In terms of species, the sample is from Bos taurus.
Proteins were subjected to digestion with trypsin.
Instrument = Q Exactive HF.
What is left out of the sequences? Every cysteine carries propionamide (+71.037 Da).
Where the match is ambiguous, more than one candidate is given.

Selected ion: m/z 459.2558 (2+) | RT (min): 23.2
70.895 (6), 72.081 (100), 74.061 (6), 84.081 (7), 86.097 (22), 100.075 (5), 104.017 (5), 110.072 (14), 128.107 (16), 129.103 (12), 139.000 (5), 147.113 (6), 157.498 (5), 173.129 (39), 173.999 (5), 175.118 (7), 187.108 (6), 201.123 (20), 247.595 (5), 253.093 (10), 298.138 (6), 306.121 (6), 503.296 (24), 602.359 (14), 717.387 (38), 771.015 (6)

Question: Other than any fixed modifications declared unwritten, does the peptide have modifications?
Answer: Negative.

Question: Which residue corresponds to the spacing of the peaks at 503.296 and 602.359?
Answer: The step is 99.063; valine (V) has residue mass 99.068 and matches it.

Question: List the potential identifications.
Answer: VTDVTQVR
Match confidence: secure

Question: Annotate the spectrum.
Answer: imm. V (72.081), imm. T (74.061), a2 (173.129), y1 (175.118), b2 (201.123), b3-H2O (298.138), y4 (503.296), y5 (602.359), y6 (717.387)

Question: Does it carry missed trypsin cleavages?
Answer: There are none.

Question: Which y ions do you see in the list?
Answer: y1, y4, y5 and y6.

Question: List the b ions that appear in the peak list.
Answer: b2.

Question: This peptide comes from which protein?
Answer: Copper homeostasis protein cutC homolog (CUTC, H7BWV5), residues 287 to 294.